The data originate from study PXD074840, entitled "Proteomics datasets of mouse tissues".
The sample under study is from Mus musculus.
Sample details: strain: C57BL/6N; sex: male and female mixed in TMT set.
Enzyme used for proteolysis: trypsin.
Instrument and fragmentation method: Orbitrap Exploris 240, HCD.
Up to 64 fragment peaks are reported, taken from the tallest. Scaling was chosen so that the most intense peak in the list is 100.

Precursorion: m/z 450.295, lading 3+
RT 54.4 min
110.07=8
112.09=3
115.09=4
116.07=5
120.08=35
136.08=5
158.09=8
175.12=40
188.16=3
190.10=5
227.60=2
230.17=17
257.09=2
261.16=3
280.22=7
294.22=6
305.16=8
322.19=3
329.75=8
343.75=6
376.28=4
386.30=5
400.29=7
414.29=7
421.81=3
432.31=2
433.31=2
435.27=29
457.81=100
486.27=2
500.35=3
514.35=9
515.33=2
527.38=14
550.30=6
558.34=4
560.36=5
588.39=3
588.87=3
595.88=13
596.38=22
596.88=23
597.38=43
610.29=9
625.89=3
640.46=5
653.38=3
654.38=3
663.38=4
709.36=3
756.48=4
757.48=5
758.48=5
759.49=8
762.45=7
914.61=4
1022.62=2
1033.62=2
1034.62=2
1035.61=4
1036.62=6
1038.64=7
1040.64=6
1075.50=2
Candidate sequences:
1. [TMT6plex]-K[TMT6plex]VLDIFR [99%]
PTMs: a TMT 6/10/11-plex tag on the N-terminus and a TMT 6/10/11-plex tag on K1
Molecular formula: C58[13C]8H111N13[15N]2O14
Calculated monoisotopic mass: 1347.8644 Da
Intensity explained: 51%
Cleavages seen: 6 of 6
From protein: Deoxynucleoside triphosphate triphosphohydrolase SAMHD1 (Samhd1, Q60710)
Position in protein: 95-101
Taxon: Mus musculus
Labelled peaks: [(112.09, "R-NH3 immonium"), (120.08, "F immonium"), (158.09, "y1-NH3"), (175.12, "y1"), (230.17, "cleaved tag"), (261.16, "int IF"), (294.22, "b1 2+"), (305.16, "y2-NH3"), (322.19, "y2"), (343.75, "b2 2+"), (400.29, "b3 2+"), (435.27, "y3"), (457.81, "b4 2+"), (514.35, "b5 2+"), (550.30, "y4"), (663.38, "y5"), (762.45, "y6"), (914.61, "b4")]